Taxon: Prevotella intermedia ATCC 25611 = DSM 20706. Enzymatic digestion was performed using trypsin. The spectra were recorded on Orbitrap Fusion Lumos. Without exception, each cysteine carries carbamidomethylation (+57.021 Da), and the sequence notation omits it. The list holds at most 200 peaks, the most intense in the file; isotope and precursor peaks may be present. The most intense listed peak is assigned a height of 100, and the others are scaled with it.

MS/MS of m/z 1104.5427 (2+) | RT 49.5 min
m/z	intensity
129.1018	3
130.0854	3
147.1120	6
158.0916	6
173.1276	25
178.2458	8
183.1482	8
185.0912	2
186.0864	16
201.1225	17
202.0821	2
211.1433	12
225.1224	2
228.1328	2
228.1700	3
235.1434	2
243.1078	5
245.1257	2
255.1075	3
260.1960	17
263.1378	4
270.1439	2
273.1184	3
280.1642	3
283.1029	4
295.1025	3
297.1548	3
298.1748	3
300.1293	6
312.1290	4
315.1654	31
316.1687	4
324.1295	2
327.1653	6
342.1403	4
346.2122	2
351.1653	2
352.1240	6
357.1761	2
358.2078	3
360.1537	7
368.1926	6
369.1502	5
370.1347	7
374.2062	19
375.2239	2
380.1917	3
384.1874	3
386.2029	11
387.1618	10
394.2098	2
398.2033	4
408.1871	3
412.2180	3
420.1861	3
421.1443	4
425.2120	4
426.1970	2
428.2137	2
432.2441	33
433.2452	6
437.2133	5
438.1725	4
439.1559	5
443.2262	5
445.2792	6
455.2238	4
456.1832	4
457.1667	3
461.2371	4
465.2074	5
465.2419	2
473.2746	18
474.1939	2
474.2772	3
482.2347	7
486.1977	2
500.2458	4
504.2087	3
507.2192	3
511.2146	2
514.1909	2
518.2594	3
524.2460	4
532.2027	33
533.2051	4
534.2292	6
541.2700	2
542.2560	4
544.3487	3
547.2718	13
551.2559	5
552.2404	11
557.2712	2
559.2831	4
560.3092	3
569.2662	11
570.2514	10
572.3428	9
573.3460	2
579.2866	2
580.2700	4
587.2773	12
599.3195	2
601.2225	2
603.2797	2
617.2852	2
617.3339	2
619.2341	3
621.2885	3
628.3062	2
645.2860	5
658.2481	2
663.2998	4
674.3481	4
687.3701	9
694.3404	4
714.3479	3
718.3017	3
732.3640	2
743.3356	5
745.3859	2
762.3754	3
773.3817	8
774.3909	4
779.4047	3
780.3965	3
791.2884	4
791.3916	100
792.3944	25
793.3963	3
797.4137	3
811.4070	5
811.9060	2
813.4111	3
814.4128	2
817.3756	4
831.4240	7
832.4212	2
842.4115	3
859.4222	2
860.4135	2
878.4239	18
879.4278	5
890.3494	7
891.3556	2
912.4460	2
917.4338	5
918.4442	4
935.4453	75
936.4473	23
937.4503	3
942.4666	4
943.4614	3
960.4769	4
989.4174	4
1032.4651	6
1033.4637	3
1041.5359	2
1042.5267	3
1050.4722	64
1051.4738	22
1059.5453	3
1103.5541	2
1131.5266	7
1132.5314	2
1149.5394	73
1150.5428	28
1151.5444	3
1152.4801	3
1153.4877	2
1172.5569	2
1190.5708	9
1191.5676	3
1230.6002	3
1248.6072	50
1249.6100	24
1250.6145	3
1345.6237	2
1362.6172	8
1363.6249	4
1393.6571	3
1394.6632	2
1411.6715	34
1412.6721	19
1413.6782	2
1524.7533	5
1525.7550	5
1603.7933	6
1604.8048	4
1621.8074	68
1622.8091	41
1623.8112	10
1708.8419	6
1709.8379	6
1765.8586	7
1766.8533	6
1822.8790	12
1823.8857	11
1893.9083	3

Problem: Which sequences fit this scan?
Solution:
* SINAGGSPLYVVDGSPFDGDIK, 99%

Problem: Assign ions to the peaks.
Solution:
147.1120 → y1+
260.1960 → y2+
375.2239 → y3+
432.2441 → y4+
547.2718 → y5+
694.3404 → y6+
791.3916 → y7+
878.4239 → y8+
935.4453 → y9+
1050.4722 → y10+
1149.5394 → y11+
1248.6072 → y12+
1411.6715 → y13+
1524.7533 → y14+
1621.8074 → y15+
811.4070 → y15++
1708.8419 → y16+
1765.8586 → y17+
1822.8790 → y18+
1893.9083 → y19+
201.1225 → b2+
315.1654 → b3+
386.2029 → b4+
443.2262 → b5+
500.2458 → b6+
587.2773 → b7+
797.4137 → b9+
960.4769 → b10+
1059.5453 → b11+
129.1018 → y1-H2O+
130.0854 → y1-NH3+
773.3817 → y7-H2O+
860.4135 → y8-H2O+
917.4338 → y9-H2O+
1032.4651 → y10-H2O+
1131.5266 → y11-H2O+
1230.6002 → y12-H2O+
1393.6571 → y13-H2O+
1603.7933 → y15-H2O+
297.1548 → b3-H2O+
368.1926 → b4-H2O+
425.2120 → b5-H2O+
426.1970 → b5-NH3+
482.2347 → b6-H2O+
569.2662 → b7-H2O+
570.2514 → b7-NH3+
779.4047 → b9-H2O+
942.4666 → b10-H2O+
1041.5359 → b11-H2O+
1042.5267 → b11-NH3+
173.1276 → a2+
358.2078 → a4+
559.2831 → a7+
158.0916 → int NA-CO
183.1482 → int PL-CO
185.0912 → int SP
186.0864 → int NA
202.0821 → int GGS
211.1433 → int PL
228.1328 → int IN
235.1434 → int YV-CO
243.1078 → int NAG
245.1257 → int PF
263.1378 → int YV
273.1184 → int AGGS
280.1642 → int SPL-H2O
298.1748 → int SPL
300.1293 → int NAGG
360.1537 → int PFD
374.2062 → int PLY
461.2371 → int SPLY
473.2746 → int PLYV
532.2027 → int PFDGD
572.3428 → int PLYVV
645.2860 → int PFDGDI
687.3701 → int PLYVVD
316.1687 → b3+ isotope
433.2452 → y4+ isotope
474.2772 → int PLYV isotope
533.2051 → int PFDGD isotope
573.3460 → int PLYVV isotope
774.3909 → y7-H2O+ isotope
792.3944 → y7+ isotope
793.3963 → y7+ 2nd isotope
811.9060 → y15++ isotope
879.4278 → y8+ isotope
918.4442 → y9-H2O+ isotope
936.4473 → y9+ isotope
937.4503 → y9+ 2nd isotope
943.4614 → b10-H2O+ isotope
1033.4637 → y10-H2O+ isotope
1051.4738 → y10+ isotope
1132.5314 → y11-H2O+ isotope
1150.5428 → y11+ isotope
1151.5444 → y11+ 2nd isotope
1249.6100 → y12+ isotope
1250.6145 → y12+ 2nd isotope
1394.6632 → y13-H2O+ isotope
1412.6721 → y13+ isotope
1413.6782 → y13+ 2nd isotope
1525.7550 → y14+ isotope
1604.8048 → y15-H2O+ isotope
1622.8091 → y15+ isotope
1623.8112 → y15+ 2nd isotope
1709.8379 → y16+ isotope
1766.8533 → y17+ isotope
1823.8857 → y18+ isotope